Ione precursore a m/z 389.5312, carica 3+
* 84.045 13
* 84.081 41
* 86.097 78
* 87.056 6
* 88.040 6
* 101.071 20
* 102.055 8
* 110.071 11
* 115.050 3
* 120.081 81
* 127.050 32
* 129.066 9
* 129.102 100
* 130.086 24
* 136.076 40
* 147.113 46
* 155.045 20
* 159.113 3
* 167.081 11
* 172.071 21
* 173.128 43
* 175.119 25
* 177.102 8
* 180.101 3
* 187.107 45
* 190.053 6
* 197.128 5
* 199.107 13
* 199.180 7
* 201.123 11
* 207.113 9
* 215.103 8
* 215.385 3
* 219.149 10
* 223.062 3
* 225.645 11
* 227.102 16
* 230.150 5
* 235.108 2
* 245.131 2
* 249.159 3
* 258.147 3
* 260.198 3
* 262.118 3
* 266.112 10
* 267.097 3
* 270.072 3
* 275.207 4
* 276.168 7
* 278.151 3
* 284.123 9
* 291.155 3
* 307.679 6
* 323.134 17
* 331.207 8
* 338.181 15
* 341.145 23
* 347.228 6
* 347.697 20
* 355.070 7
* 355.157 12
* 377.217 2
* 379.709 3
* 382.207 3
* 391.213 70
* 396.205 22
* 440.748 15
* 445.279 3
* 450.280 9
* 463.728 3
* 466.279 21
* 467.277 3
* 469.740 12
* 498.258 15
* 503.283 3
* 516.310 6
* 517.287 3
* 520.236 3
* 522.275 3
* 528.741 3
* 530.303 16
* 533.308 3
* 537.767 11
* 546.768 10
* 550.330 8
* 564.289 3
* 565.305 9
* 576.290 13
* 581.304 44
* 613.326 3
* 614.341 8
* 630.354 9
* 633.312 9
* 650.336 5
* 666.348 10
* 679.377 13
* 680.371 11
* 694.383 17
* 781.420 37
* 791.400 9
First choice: GNDVSLDKYR, probability 99%
Calculated monoisotopic mass: 1165.5728 Da; Mass error: -0.8 ppm; Explained intensity: 36%; Bond coverage: 8 of 9; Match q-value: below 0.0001; Protein's organism: Nasonia vitripennis; Observed mass: 1165.572 Da
Peak annotations:
mz,ion
84.081,imm(K-NH3)
86.097,imm(L/I)
87.056,imm(N)
88.040,imm(D)
136.076,imm(Y)
155.045,b2-NH3
172.071,b2
175.119,y1
270.072,b3-NH3
291.155,y4^2
338.181,y2
347.697,y5^2
382.207,y6-H2O^2
391.213,y6^2
440.748,y7^2
466.279,y3
498.258,y8^2
546.768,y9-NH3^2
581.304,y4
694.383,y5
781.420,y6

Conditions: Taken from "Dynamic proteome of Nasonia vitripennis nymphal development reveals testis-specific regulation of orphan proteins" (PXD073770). The sample originates from Nasonia vitripennis. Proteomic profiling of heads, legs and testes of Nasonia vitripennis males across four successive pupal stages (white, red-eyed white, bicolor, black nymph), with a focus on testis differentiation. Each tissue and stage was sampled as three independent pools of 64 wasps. Proteolysis was carried out with trypsin. Which instrument? Q Exactive HF.